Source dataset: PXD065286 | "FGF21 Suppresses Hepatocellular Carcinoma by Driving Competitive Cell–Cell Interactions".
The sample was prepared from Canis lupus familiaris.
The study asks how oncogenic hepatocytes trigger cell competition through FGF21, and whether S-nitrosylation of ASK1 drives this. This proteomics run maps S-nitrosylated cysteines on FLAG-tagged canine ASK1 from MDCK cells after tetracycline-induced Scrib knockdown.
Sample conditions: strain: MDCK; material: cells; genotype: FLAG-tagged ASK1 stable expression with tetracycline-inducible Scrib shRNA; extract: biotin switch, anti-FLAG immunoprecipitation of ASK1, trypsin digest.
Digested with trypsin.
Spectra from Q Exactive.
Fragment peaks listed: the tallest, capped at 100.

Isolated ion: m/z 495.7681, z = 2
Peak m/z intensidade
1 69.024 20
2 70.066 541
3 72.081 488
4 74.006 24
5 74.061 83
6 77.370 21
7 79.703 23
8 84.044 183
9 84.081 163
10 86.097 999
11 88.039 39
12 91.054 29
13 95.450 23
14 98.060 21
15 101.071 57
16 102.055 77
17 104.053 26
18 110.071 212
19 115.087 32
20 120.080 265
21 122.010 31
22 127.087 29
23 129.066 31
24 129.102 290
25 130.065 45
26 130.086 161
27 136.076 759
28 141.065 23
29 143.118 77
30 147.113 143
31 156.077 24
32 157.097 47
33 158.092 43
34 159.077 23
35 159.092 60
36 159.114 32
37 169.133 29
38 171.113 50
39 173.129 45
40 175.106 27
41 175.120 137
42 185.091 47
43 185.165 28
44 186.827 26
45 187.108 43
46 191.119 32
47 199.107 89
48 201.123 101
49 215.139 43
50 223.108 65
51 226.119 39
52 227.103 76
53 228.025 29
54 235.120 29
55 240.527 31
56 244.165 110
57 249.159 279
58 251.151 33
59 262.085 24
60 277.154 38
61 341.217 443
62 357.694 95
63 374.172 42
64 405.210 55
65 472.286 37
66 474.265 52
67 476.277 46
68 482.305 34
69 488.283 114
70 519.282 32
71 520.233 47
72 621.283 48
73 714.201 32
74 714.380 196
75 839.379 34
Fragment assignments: 147.113 (y1 +K) | 244.165 (y2 +P) | 341.217 (y3 +P) | 488.283 (y4 +F) | 714.380 (y6 +PE) | 357.694 (y6++) | 277.154 (b2 +LY) | 129.102 (y1-H2O) | 130.086 (y1-NH3) | 249.159 (a2) | 199.107 (PE-CO internal) | 227.103 (PE internal) | 374.172 (PEF internal) | 70.066 (imm(P)) | 84.044 (imm(E-H2O)) | 84.081 (imm(K-NH3)) | 86.097 (imm(L/I)) | 102.055 (imm(E)) | 120.080 (imm(F)) | 136.076 (imm(Y))
Assignment: LYPEFPPK
Conf.: 95%
Alternatives: none in contention
Mods: none
Calculated mass: 989.5222 Da
Mass error: -0.6 ppm
Explained intensity: 64%
Backbone bonds with an ion: 5 of 7
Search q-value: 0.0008
Precursor neutral mass: 989.522 Da
Order not fixed by the main ion series: L1-Y2, P3-E4